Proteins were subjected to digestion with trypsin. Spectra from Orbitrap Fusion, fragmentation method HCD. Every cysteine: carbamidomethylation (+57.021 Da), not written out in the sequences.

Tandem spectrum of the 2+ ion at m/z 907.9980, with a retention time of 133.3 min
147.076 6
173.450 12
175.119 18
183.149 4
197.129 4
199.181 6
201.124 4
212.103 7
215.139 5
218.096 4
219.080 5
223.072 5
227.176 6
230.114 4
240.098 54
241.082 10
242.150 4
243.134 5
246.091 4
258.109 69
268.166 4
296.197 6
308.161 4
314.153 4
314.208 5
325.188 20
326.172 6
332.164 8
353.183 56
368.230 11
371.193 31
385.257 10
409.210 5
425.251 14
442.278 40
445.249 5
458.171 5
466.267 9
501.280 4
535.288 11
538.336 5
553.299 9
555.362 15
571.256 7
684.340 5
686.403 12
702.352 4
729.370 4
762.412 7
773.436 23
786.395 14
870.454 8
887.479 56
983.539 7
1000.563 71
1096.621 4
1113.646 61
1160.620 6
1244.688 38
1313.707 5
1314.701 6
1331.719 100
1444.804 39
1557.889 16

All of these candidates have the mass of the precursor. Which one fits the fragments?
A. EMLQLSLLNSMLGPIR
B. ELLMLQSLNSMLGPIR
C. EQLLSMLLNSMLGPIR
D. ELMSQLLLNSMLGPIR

Option C, EQLLSMLLNSMLGPIR.

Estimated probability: 0.99
Explained peaks:
175.12  y1
199.18  int(LL-CO)
201.12  int(LS)
219.08  int(SM)
227.18  int(LL)
230.11  a2
240.10  b2-H2O
241.08  b2-NH3
242.15  int(QL)
258.11  b2
268.17  int(LGP)
296.20  int(LLS-H2O)
314.15  int(LSM-H2O)
314.21  int(LLS)
332.16  int(LSM)
353.18  b3-H2O
368.23  y3-NH3
371.19  b3
385.26  y3
425.25  y4-NH3
442.28  y4
445.25  int(LLSM)
466.27  b4-H2O
538.34  y5-NH3
553.30  b5-H2O
555.36  y5
684.34  b6-H2O
686.40  y6
702.35  b6
773.44  y7
870.45  y8-NH3
887.48  y8
983.54  y9-NH3
1000.56  y9
1096.62  y10-NH3
1113.65  y10
1244.69  y11
1313.71  y12-H2O
1314.70  y12-NH3
1331.72  y12
1444.80  y13
1557.89  y14